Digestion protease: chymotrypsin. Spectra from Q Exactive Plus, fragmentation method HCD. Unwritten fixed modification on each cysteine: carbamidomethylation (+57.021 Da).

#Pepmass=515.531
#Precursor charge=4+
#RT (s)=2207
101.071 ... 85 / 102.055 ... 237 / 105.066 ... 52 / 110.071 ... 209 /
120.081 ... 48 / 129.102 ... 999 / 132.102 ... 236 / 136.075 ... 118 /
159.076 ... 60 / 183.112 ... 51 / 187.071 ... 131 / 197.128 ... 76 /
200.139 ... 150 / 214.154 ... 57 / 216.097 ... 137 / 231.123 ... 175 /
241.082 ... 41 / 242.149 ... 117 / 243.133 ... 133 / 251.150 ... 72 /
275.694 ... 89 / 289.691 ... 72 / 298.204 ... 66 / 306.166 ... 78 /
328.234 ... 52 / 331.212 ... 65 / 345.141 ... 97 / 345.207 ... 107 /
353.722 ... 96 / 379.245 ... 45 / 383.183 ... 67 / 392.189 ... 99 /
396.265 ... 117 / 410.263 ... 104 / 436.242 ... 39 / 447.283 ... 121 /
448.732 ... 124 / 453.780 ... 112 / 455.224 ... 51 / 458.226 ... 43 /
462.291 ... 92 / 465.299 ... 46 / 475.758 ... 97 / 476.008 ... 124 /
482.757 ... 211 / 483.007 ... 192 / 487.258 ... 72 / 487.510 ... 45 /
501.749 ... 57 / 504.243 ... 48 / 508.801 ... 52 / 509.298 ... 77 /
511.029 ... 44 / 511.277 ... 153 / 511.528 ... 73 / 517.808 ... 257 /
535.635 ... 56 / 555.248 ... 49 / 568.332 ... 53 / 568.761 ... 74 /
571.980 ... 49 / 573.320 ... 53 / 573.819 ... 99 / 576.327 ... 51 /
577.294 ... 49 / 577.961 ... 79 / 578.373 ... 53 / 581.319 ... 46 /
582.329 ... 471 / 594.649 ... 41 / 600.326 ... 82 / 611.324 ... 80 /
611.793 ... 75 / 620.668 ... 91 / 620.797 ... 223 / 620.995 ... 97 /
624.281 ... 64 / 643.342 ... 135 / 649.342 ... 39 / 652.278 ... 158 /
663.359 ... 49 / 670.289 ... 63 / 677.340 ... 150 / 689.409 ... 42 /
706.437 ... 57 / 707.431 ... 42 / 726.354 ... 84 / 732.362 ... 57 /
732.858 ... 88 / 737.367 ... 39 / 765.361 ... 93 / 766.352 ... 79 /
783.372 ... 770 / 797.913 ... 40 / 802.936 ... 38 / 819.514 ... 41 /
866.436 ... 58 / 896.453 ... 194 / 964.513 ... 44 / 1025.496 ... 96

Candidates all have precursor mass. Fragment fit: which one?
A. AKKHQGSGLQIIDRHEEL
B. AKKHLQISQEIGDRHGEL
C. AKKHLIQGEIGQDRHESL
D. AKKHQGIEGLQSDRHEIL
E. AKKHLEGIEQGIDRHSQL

B - AKKHLQISQEIGDRHGEL. Ion matches (b and y): 12 for A, 35 for B, 16 for C, 12 for D and 14 for E.

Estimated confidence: high
Assigned peaks:
mz,ion
101.071,imm(Q)
102.055,imm(E)
110.071,imm(H)
132.102,y1
159.076,int GE-28
183.112,b2-17
187.071,int GE
200.139,b2
214.154,int LQ-28
216.097,int SQ
242.149,int LQ
243.133,y2-18
251.150,int HL
289.691,b5^2
306.166,y5^2
328.234,b3
345.141,int SQE
345.207,b6-17^2
353.722,b6^2
379.245,int KHL
383.183,y7-18^2
392.189,y7^2
410.263,b7^2
447.283,b4-18
448.732,y8^2
453.780,b8^2
455.224,y4
458.226,int ISQE
465.299,b4
504.243,y9-18^2
508.801,b9-18^2
509.298,b9-17^2
511.029,p-18^4
511.277,p-17^4
511.528,p-17^4 iso1
517.808,b9^2
535.635,b14^3
568.761,y10-17^2
573.320,b10-18^2
573.819,b10-17^2
577.961,y15^3
578.373,b5
581.319,b15^3
582.329,b10^2
600.326,b16^3
611.324,y5
611.793,y11-18^2
620.668,y16^3
620.797,y11^2
643.342,b17^3
663.359,y17^3
677.340,y12^2
689.409,b6-17
706.437,b6
726.354,y6
732.362,y13-18^2
732.858,y13-17^2
765.361,y7-18
766.352,y7-17
783.372,y7
797.913,y14^2
802.936,b14^2
819.514,b7
866.436,y15^2
896.453,y8
964.513,b17^2
1025.496,y9